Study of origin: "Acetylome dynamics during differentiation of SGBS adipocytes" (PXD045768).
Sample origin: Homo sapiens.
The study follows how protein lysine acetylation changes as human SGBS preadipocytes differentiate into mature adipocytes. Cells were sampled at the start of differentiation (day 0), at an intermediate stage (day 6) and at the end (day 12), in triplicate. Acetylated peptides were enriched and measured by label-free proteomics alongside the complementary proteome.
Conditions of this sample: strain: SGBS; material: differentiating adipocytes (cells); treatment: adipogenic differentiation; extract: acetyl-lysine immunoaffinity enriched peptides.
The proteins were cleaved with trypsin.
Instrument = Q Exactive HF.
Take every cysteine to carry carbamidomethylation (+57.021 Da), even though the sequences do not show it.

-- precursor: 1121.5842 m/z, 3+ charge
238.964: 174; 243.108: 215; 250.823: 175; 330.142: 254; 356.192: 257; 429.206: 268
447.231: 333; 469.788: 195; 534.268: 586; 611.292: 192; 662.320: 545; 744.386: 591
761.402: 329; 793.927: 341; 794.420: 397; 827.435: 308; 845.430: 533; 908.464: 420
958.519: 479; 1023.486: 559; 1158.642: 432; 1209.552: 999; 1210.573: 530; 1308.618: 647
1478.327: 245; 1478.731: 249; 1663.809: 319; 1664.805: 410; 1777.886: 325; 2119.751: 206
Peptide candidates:
1. KQDATSTIISITNNVIGQGLVWDFVQSNWK (99%)
Molecular formula: C151H236N40O47
Intensity explained: 79%
Bond coverage: 15 of 29
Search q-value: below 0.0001
From protein: Aminopeptidase N (ANPEP, P15144)
Position in protein: 856-885
Organism: Homo sapiens
Precursor neutral mass: 3361.731 Da
Explained peaks: int. GQG = 243.11, int. TNN = 330.14, int. IGQG = 356.19, int. TNNV = 429.21, y3+ = 447.23, y4+ = 534.27, y5+ = 662.32, b14++ = 744.39, y6+ = 761.40, b15++ = 793.93, b8-H2O+ = 827.44, b8+ = 845.43, y7+ = 908.46, b9+ = 958.52, y8+ = 1023.49, b11+ = 1158.64, y9+ = 1209.55, y10+ = 1308.62, y12+ = 1478.73, y14+ = 1663.81, y14+ M+1 = 1664.81